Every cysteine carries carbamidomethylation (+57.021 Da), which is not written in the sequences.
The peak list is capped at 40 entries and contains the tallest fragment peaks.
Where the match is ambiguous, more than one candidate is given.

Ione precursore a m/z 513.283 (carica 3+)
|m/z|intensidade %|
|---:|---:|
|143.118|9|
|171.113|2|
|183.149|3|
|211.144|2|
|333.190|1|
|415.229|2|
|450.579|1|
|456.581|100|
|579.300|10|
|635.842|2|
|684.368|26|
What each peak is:
415.229	y4
333.190	y6++
579.300	y10++
635.842	y11++
684.368	y12++
456.581	y12+++
171.113	b2
143.118	a2
Suggested sequence: GIPISYLEIHPNGK (90%)
Mods: none | Molecular formula: C71H112N18O20 | Calculated mass: 1536.8300 Da | Precursor neutral mass: 1536.827 Da | Order not fixed by the main ion series: G1-I2, S5-E8, I9-H10, P11-K14

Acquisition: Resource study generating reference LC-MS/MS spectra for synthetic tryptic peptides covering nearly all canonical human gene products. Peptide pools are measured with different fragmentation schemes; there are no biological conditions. Experimental condition: run type: standard. Fragmentation: HCD. Origin: chemical peptide synthesis.